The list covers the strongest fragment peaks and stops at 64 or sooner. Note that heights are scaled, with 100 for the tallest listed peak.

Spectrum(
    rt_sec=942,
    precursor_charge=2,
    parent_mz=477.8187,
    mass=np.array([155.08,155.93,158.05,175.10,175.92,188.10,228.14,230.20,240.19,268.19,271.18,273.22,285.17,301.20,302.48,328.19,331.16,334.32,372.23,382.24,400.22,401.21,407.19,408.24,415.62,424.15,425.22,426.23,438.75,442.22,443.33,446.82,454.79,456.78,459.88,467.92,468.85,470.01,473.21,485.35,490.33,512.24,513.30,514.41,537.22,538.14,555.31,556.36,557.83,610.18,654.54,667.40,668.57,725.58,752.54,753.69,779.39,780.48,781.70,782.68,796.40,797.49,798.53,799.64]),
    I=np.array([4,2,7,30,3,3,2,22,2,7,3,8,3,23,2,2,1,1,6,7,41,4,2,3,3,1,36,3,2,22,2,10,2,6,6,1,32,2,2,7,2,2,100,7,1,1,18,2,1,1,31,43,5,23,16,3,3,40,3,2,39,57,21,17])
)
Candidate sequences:
1. (tmt)-AVIPGLR (firm, 98%)
Modifications: a TMT 6/10/11-plex tag on the N-terminus
Calculated mass: 953.6225 Da
Error: +0.4 ppm
Intensity explained: 65%
Cleavages seen: 5 of 6
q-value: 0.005
Source protein: Receptor-type tyrosine-protein phosphatase eta (PTPRJ, Q12913)
Species: Homo sapiens
Measured neutral mass: 953.623 Da
Peak identities:
* 175.10 = y1
* 442.22 = y4
* 555.31 = y5
* 654.54 = y6
* 301.20 = b1
* 400.22 = b2
* 513.30 = b3
* 667.40 = b5
* 780.48 = b6
* 158.05 = y1-NH3
* 271.18 = y2-NH3
* 425.22 = y4-NH3
* 382.24 = b2-H2O
* 273.22 = a1
* 372.23 = a2
* 485.35 = a3
* 752.54 = a6
* 468.85 = p-H2O²⁺
* 401.21 = b2 iso1
* 426.23 = y4-NH3 iso1
* 443.33 = y4 iso1
* 514.41 = b3 iso1
* 556.36 = y5 iso1
* 668.57 = b5 iso1

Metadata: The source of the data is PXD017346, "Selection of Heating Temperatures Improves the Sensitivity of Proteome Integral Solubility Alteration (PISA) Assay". Organism of origin: Homo sapiens. The sample: material: cell line lysate. The peptides come from proteins digested with trypsin. Spectra were acquired by CID fragmentation; the instrument was Orbitrap Fusion. Fragment tolerance: 0.5 m/z.